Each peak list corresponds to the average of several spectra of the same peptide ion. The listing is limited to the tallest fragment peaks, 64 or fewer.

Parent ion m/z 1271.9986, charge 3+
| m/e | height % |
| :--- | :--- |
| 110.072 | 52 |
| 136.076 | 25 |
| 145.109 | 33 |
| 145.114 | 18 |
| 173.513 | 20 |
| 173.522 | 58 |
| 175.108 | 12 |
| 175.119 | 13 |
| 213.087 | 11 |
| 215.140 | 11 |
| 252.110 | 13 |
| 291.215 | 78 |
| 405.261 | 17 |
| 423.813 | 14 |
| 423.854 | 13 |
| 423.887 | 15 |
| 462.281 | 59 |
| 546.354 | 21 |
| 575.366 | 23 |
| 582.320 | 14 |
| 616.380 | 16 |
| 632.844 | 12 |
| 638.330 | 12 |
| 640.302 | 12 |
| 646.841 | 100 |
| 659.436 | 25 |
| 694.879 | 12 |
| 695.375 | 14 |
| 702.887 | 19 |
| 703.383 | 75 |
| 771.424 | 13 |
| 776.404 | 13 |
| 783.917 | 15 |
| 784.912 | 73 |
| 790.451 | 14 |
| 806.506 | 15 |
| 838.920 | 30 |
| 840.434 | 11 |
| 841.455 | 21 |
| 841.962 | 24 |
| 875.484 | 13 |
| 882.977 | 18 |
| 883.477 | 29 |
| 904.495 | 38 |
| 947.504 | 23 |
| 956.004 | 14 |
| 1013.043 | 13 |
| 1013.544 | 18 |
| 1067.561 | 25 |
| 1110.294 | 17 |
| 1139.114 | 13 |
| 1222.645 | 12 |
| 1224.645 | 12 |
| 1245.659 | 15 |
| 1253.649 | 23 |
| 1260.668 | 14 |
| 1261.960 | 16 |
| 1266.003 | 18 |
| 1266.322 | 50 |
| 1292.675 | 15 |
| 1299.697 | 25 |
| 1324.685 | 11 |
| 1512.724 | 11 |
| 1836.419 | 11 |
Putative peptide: (+144.10)-EK(+144.10)LFENNELYITELLHNTAWYNNTLGNK(+144.10), confident
Monoisotopic mass: 3812.9739 Da
Peak identities:
110.07 H immonium
136.08 Y immonium
145.11 whole tag
215.14 int. IT
252.11 int. HN
291.22 y1
405.26 y2
462.28 y3
546.35 b2
575.37 y4
582.32 b7^2
638.33 b8-NH3^2
646.84 b8^2
659.44 b3
694.88 b9-NH3^2
695.38 b9-NH3^2 M+1
703.38 b9^2
776.40 b10-NH3^2
784.91 b10^2
790.45 y6
806.51 b4
838.92 y13^2
841.46 b11^2
841.96 b11^2 M+1
882.98 b12-H2O^2
883.48 b12-NH3^2
904.50 y7
947.50 b13-H2O^2
1013.04 b14^2
1013.54 b14^2 M+1
1067.56 y8
1245.66 b18^2
1253.65 y9
1266.00 precursor-H2O^3
1266.32 precursor-NH3^3
1292.68 b8
1324.69 y10

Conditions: Sample origin: Plasmodium falciparum. Note that fragmentation was by HCD.